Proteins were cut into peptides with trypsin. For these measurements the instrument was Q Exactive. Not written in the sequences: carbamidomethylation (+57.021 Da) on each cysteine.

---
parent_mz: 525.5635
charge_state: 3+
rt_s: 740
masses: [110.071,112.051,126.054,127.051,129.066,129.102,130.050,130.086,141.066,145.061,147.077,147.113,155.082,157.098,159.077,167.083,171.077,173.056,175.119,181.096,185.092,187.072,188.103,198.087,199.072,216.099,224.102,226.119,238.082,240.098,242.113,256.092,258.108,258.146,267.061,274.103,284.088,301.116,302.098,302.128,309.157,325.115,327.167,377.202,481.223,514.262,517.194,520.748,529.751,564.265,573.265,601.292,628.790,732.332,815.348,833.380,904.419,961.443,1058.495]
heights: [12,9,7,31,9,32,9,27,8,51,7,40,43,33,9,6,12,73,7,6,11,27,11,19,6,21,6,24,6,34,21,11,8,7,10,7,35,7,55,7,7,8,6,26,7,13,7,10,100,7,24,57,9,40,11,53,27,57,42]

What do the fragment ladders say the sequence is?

The precursor is at m/z 525.5635, its charge is 3+, and its neutral mass is 1573.669 Da.

y series (read from the C-terminus; start 19.018, water plus a proton):
y1 147.113: +128.095 = K
y3 377.202: +230.089 = a gap that could be E + T, or M + V
y4 514.262: +137.060 = H
y5 601.292: +87.030 = S
y6 732.332: +131.040 = M
y7 833.380: +101.048 = T
y8 904.419: +71.039 = A
y9 961.443: +57.024 = G
y10 1058.495: +97.052 = P
What remains between the final y ion and the whole peptide (MH+)? 516.18 = a gap that this step does not resolve

b ladder from the N-terminus, baseline proton = 1.007:
b2 173.056: +172.049 = a gap that could be D + G
b3 302.098: +129.042 = E
b5 517.194: +215.096 = a gap that could be N + T, or Q + S

These steps get as far as [172.049 Da]E[215.096 Da]PGATMSH[230.089 Da]K, leaving the gaps open.

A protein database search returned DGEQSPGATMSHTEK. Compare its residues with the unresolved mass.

Gap 172.049 -> DG (172.048)
Gap 215.096 -> QS (215.091)
Gap 230.089 -> TE (230.090)
The peptide's calculated mass is 1573.668 Da.

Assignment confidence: confident, 99%
Annotation:
147.113	y1
377.202	y3
514.262	y4
601.292	y5
732.332	y6
833.380	y7
904.419	y8
961.443	y9
481.223	y9 2+
1058.495	y10
529.751	y10 2+
573.265	y11 2+
173.056	b2
302.098	b3
517.194	b5
129.102	y1-H2O
130.086	y1-NH3
258.146	y2-H2O
520.748	y10-H2O 2+
564.265	y11-H2O 2+
628.790	y12-NH3 2+
284.088	b3-H2O
145.061	a2
274.103	a3
129.066	internal GA
155.082	internal PG
157.098	internal SP-CO
159.077	internal GE-CO
167.083	internal SP-H2O
185.092	internal SP
187.072	internal GE
188.103	internal QS-CO
198.087	internal QS-H2O
216.099	internal QS
224.102	internal SPG-H2O
226.119	internal PGA
240.098	internal EQ-H2O
242.113	internal SPG
258.108	internal EQ
327.167	internal PGAT
110.071	imm H